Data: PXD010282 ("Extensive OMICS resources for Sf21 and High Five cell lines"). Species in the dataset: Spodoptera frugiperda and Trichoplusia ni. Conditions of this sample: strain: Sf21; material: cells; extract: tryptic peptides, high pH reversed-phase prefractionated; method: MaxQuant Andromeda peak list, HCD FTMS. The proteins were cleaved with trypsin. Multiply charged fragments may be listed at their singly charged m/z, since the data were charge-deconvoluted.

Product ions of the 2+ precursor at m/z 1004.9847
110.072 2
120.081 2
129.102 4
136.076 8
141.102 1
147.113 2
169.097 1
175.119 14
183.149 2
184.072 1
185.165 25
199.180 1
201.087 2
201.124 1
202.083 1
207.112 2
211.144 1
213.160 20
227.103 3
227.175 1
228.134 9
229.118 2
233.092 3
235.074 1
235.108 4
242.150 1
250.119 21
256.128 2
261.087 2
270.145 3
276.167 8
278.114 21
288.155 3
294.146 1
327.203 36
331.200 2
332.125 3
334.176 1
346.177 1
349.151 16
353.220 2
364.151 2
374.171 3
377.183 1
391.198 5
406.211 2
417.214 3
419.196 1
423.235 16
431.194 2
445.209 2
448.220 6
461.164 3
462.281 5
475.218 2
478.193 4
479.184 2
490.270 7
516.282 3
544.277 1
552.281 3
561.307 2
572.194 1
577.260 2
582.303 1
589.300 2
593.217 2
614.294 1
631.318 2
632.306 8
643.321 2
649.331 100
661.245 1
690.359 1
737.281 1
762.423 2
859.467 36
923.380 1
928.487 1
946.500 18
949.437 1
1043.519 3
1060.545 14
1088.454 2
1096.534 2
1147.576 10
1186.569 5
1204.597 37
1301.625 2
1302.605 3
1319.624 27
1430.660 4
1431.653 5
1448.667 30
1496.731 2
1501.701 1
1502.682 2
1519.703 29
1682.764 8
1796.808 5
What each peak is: 120.081 = imm. F | 136.076 = imm. Y | 175.119 = y1 | 183.149 = internal-PI-CO | 184.072 = internal-SN-H2O | 185.165 = a2 | 201.087 = internal-AE | 202.083 = internal-SN | 207.112 = internal-YA-CO | 211.144 = internal-PI | 213.160 = b2 | 227.103 = internal-PE | 228.134 = internal-IN | 235.108 = internal-YA | 250.119 = internal-NY-CO | 276.167 = y2 | 278.114 = internal-NY | 327.203 = b3 | 349.151 = internal-NYA | 364.151 = internal-YAE | 374.171 = internal-PEF | 391.198 = internal-INY | 406.211 = y3-NH3 | 423.235 = y3 | 475.218 = internal-PEFT | 478.193 = internal-NYAE | 490.270 = b4 | 544.277 = b5-NH3 | 552.281 = y4 | 561.307 = b5 | 631.318 = y5-H2O | 632.306 = y5-NH3 | 649.331 = y5 | 762.423 = y6 | 859.467 = y7 | 928.487 = y8-H2O | 946.500 = y8 | 1043.519 = y9-NH3 | 1060.545 = y9 | 1147.576 = y10 | 1204.597 = y11 | 1301.625 = y12-H2O | 1302.605 = y12-NH3 | 1319.624 = y12 | 1430.660 = y13-H2O | 1431.653 = y13-H2O 13C | 1448.667 = y13 | 1501.701 = y14-H2O | 1502.682 = y14-NH3 | 1519.703 = y14 | 1682.764 = y15 | 1796.808 = y16
Assignment: VINYAEDGSNSPIPEFTR (high)
PTMs: none
Elemental formula: C88H133N23O31
Calculated mass: 2007.9538 Da
Bonds covered: 16 of 17
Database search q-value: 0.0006
Measured neutral mass: 2007.955 Da
Residues the ladder does not order: V1-I2